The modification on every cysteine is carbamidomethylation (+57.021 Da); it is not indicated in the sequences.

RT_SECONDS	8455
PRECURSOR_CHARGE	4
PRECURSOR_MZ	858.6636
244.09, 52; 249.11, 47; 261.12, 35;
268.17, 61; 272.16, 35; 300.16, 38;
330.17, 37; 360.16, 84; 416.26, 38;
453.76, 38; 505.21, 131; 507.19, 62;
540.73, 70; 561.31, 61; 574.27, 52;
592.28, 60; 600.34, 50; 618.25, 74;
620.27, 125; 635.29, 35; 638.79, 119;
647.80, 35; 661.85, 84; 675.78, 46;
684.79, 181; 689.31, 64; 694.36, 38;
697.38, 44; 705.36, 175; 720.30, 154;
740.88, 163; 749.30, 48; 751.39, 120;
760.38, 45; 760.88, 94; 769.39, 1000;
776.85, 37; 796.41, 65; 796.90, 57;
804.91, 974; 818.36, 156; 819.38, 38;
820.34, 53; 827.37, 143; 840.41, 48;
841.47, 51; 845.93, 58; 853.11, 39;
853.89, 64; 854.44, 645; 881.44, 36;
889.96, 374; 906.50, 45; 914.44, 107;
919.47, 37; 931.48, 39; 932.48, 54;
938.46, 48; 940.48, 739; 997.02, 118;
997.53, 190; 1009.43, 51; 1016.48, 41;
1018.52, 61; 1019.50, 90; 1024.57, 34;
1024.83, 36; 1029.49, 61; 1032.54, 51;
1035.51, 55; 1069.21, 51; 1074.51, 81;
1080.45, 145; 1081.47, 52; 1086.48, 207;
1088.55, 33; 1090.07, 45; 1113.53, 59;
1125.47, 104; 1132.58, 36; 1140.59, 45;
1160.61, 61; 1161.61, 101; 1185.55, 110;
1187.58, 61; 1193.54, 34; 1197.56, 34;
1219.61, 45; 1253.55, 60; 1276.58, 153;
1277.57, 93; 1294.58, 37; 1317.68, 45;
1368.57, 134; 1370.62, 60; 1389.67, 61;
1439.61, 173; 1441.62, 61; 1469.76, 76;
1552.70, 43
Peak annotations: 906.50 -> y(7) | 453.76 -> y(7)²⁺ | 561.31 -> y(9)²⁺ +TN | 661.85 -> y(11)²⁺ +SN | 705.36 -> y(12)²⁺ +S | 740.88 -> y(13)²⁺ +A | 769.39 -> y(14)²⁺ +G | 804.91 -> y(15)²⁺ +A | 854.44 -> y(16)²⁺ +V | 889.96 -> y(17)²⁺ +A | 940.48 -> y(18)²⁺ +T | 997.02 -> y(19)²⁺ +I | 1032.54 -> y(20)²⁺ +A | 1090.07 -> y(21)²⁺ +D | 1219.61 -> y(23)²⁺ +MQ | 1024.83 -> y(28)³⁺ | 360.16 -> b(3) +[Gln->pyro-Glu]-QFT | 620.27 -> b(5) +PY | 1125.47 -> b(9) | 1253.55 -> b(10) +Q | 1368.57 -> b(11) +D | 684.79 -> b(11)²⁺ | 1439.61 -> b(12) +A | 720.30 -> b(12)²⁺ | 1552.70 -> b(13) +I | 776.85 -> b(13)²⁺ | 827.37 -> b(14)²⁺ +T | 760.38 -> y(14)-H2O²⁺ | 760.88 -> y(14)-NH3²⁺ | 845.93 -> y(16)-NH3²⁺ | 881.44 -> y(17)-NH3²⁺ | 931.48 -> y(18)-H2O²⁺ | 675.78 -> b(11)-H2O²⁺ | 818.36 -> b(14)-H2O²⁺ | 853.89 -> b(15)-H2O²⁺ | 1197.56 -> b(23)-H2O²⁺ | 592.28 -> a(5) | 244.09 -> internal QD | 261.12 -> internal PY | 272.16 -> internal TAV | 300.16 -> internal DAI | 507.19 -> internal PYMD | 635.29 -> internal PYMDK | 997.53 -> y(19)²⁺ 13C
Candidate sequences: {"[Gln->pyro-Glu]-QFTPYMDKMQDAITAVAGASSNTNHPMLRPR": "almost certain, 99%"}
PTMs: cyclisation to pyroglutamate on the N-terminus; Elemental formula: C147H231N43O46S3; Mass error: +0.9 ppm; Explained intensity: 65%; From protein: ATP synthase gamma chain (atpG, Q99SF4); Precursor neutral mass: 3430.625 Da; Order not shown by the fragments: Q1-T3, P4-Y5, M6-K8, S21-N22, T23-N24, H25-R31

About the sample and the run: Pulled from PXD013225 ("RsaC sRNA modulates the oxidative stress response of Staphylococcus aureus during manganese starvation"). Sample species: Staphylococcus aureus. Cytoplasmic protein extracts from cells grown 6 h, trypsin digestion, label-free spectral count nanoLC-MS/MS (TripleTOF 5600 or Q Exactive), in triplicate. Conditions of this sample: material: cytoplasmic proteins; method: label-free nanoLC-MS/MS. Proteolytic enzyme: trypsin.